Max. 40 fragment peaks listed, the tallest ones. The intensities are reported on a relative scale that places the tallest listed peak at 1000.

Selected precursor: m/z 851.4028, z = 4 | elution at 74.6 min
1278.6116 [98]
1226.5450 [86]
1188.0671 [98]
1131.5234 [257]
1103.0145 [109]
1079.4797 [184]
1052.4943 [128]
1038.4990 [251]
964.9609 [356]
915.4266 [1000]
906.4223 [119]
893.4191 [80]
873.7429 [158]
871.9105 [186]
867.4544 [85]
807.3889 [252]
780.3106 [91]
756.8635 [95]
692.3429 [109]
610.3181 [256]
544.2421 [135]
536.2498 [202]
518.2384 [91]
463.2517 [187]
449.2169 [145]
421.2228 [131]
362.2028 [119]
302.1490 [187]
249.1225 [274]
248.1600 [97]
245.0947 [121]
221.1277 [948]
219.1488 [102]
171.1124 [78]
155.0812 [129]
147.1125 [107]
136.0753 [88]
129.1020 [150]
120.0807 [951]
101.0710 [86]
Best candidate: TFPGFFSPM[+15.9949]LGEFVSETESRGSESGIFTNTK, 99%
Modified residues: oxidation on M9; Elemental formula: C152H224N36O51S; Backbone bonds with an ion: 18 of 30; Protein match: Fibrinogen alpha chain (FGA, P02671); Species: Homo sapiens; Neutral mass: 3401.582 Da
Peak identities: 120.0807 [imm. F] | 129.1020 [y(1)-H2O] | 147.1125 [y(1)] | 155.0812 [int PG] | 171.1124 [int LG] | 221.1277 [a(2)] | 245.0947 [int PM[+15.9949]] | 248.1600 [y(2)] | 249.1225 [b(2)] | 302.1490 [int FPG] | 362.2028 [y(3)] | 449.2169 [int FPGF] | 463.2517 [y(4)] | 536.2498 [int PGFFS] | 544.2421 [int PM[+15.9949]LGE] | 610.3181 [y(5)] | 692.3429 [y(13)(2+)] | 756.8635 [y(14)(2+)] | 807.3889 [y(15)(2+)] | 867.4544 [y(8)] | 871.9105 [y(16)(2+)] | 873.7429 [y(24)(3+)] | 906.4223 [y(17)-H2O(2+)] | 915.4266 [y(17)(2+)] | 964.9609 [y(18)(2+)] | 1038.4990 [y(19)(2+)] | 1103.0145 [y(20)(2+)] | 1131.5234 [y(21)(2+)] | 1188.0671 [y(22)(2+)]

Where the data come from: Taxon: Homo sapiens. Part of the Human Proteome Project chromosome-centric effort to find missing proteins in ejaculated human spermatozoa. Sperm proteins were fractionated and analysed by shotgun LC-MS/MS, with candidate missing proteins validated by targeted LC-SRM and antibody-based methods. Sample details: material: ejaculated spermatozoa. The protein sample was treated with trypsin for digestion. Fragmentation by HCD.